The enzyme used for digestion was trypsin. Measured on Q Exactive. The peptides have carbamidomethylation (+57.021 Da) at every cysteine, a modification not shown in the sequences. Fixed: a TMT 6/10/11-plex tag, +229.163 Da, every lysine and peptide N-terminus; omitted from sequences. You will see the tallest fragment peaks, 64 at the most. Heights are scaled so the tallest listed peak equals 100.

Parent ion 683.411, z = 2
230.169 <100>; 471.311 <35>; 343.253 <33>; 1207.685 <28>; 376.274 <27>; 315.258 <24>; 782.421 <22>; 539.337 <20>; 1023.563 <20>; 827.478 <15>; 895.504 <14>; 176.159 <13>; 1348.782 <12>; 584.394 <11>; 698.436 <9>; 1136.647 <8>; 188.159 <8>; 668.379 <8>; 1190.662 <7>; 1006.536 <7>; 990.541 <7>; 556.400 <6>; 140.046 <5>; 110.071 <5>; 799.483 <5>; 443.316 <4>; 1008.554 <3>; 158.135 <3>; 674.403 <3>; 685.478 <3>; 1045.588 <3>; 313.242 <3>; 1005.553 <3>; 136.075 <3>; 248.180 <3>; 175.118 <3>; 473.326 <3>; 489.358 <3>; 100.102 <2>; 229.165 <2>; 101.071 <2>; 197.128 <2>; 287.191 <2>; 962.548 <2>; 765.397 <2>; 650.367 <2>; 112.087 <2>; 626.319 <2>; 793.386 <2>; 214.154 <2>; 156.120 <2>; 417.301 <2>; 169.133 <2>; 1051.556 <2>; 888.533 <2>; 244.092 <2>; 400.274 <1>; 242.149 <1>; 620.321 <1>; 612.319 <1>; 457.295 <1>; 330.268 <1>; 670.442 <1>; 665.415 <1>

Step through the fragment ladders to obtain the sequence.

Converting the precursor at m/z 683.411 (2+) to neutral mass gives 1364.807 Da.

y ladder, starting at 19.018 for water plus a proton, read from the C-terminus:
y1 376.274: +357.256 = K(+229.16)
y2 539.337: +163.063 = Y
y3 668.379: +129.042 = E
y4 782.421: +114.042 = N
y5 895.504: +113.083 = L/I
y6 1023.563: +128.059 = Q
Intact peptide (MH+) less the final y ion: 342.25 = L/I with the terminal +229.16

b series, N-terminal end first, starting from the mass of a proton (1.007):
b1 343.253: +342.246 = L/I with the terminal +229.16
b2 471.311: +128.058 = Q
b3 584.394: +113.083 = L/I
b4 698.436: +114.042 = N
b5 827.478: +129.042 = E
b6 990.541: +163.063 = Y
From the last b ion up to MH+ less water: 357.26 = K(+229.16)

Answer: the peptide is IQINEYK, with calculated mass 1364.807 Da. Caveat: nothing in these steps tells L from I.

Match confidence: 99%
Fragment annotation: 101.071 (Imm-Q) | 136.075 (Imm-Y) | 214.154 (int. QI-CO) | 230.169 (whole tag) | 242.149 (int. QI) | 244.092 (int. NE) | 315.258 (a(1)) | 343.253 (b(1)) | 376.274 (y(1)) | 443.316 (a(2)) | 471.311 (b(2)) | 539.337 (y(2)) | 556.400 (a(3)) | 584.394 (b(3)) | 650.367 (y(3)-H2O) | 668.379 (y(3)) | 670.442 (a(4)) | 674.403 (precursor-H2O 2+) | 698.436 (b(4)) | 765.397 (y(4)-NH3) | 782.421 (y(4)) | 799.483 (a(5)) | 827.478 (b(5)) | 895.504 (y(5)) | 962.548 (a(6)) | 990.541 (b(6)) | 1005.553 (y(6)-H2O) | 1006.536 (y(6)-NH3) | 1023.563 (y(6))